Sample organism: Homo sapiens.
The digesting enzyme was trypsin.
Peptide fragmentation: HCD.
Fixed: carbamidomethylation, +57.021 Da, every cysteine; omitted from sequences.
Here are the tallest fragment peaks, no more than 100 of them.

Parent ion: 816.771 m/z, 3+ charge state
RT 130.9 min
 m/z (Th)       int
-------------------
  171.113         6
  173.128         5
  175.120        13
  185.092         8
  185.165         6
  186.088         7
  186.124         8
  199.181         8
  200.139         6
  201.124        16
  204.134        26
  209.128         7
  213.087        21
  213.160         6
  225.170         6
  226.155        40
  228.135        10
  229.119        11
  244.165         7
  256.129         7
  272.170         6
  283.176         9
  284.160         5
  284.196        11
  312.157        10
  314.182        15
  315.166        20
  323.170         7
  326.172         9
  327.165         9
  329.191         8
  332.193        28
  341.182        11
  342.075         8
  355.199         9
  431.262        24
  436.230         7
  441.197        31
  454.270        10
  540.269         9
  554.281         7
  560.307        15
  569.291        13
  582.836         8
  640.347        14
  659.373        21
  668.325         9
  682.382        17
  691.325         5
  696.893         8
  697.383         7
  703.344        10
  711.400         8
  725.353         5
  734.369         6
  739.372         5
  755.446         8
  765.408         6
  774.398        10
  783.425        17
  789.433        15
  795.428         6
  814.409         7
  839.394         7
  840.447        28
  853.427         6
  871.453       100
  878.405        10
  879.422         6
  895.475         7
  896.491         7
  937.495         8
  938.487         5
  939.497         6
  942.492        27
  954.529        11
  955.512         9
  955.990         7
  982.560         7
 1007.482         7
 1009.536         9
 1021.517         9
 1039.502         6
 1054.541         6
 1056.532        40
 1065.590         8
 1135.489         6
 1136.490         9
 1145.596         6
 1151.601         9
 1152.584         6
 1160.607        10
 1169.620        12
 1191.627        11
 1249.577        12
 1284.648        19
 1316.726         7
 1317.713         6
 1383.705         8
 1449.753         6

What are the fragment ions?
204.134 y2 +GK; 332.193 y3 +Q; 431.262 y4 +V; 560.307 y5 +E; 659.373 y6 +V; 774.398 y7 +D; 871.453 y8 +P; 436.230 y8++; 942.492 y9 +A; 1056.532 y10 +N; 1169.620 y11 +I; 1284.648 y12 +D; 1383.705 y13 +V; 1160.607 y22++; 226.155 b2 +KP; 341.182 b3 +D; 454.270 b4 +I; 569.291 b5 +D; 682.382 b6 +I; 783.425 b7 +T; 840.447 b8 +G; 937.495 b9 +P; 1065.590 b10 +K; 582.836 b11++ +V; 640.347 b12++ +D; 696.893 b13++ +I; 789.433 b15++ +NA; 895.475 b17++ +PD; 1009.536 b19++ +VE; 1151.601 b22++ +VQG; 186.124 y2-H2O; 314.182 y3-H2O; 315.166 y3-NH3; 1039.502 y10-NH3; 1152.584 y11-NH3; 209.128 b2-NH3; 323.170 b3-H2O; 765.408 b7-H2O; 185.092 int PD-CO; 186.088 int NA; 200.139 int IN-CO; 201.124 int DI-CO; 213.087 int PD; 228.135 int IN; 229.119 int DI; 256.129 int TGP; 283.176 int GPK; 312.157 int PDV; 326.172 int PDI; 441.197 int PDID; 540.269 int PDVEV; 554.281 int PDIDI; 668.325 int PDVEVQ

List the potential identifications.
KPDIDITGPKVDINAPDVEVQGK
Probability correct: 99%
Other contenders: -